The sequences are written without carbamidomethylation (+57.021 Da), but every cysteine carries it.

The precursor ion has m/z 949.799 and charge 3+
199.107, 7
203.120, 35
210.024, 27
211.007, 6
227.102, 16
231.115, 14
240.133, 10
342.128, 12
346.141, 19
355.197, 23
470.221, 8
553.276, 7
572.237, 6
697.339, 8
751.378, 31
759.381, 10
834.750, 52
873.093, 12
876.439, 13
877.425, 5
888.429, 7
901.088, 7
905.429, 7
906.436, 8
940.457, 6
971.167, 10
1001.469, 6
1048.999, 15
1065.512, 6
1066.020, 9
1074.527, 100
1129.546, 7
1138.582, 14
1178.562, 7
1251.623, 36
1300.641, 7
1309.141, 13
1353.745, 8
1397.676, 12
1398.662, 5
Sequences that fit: no reliable match
Neutral mass: 2846.375 Da

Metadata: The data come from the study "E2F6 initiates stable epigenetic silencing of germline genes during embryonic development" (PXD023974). Sample organism: Mus musculus. Conditions of this sample: strain: E14TG2a embryonic stem cells; material: nuclear extract; genotype: 3xHA-E2F6 expressing; treatment: anti-HA immunoprecipitation. The spectra were recorded on Q Exactive Plus.